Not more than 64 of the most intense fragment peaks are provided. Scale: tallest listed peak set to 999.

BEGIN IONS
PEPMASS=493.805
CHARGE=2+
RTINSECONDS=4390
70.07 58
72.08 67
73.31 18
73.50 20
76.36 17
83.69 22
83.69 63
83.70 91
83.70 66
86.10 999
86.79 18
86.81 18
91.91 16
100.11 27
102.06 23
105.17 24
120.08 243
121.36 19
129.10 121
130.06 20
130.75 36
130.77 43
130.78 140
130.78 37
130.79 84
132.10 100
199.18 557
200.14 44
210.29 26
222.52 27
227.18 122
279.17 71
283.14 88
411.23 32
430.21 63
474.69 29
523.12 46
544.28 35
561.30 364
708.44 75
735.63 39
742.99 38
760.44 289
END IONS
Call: LLAKPGQFI [highly likely]
Calculated mass: 985.5961 Da; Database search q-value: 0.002; Precursor neutral mass: 985.595 Da; Order not fixed by the main ion series: A3-K4, P5-Q7
Peak annotations: 132.10 -> y1, 279.17 -> y2, 561.30 -> y5, 760.44 -> y7, 227.18 -> b2, 708.44 -> b7, 544.28 -> y5-NH3, 199.18 -> a2, 200.14 -> internal AK, 283.14 -> internal PGQ, 411.23 -> internal KPGQ, 430.21 -> internal PGQF, 70.07 -> imm P, 86.10 -> imm L/I, 120.08 -> imm F

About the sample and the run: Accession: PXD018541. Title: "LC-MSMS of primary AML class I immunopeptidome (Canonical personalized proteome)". The sample under study is from Homo sapiens. Recorded for this sample: material: leukemic blasts; clinical group: acute myeloid leukemia; extract: MHC class I peptides. No protease digestion was performed before the peptides were measured. Source instrument: Q Exactive HF.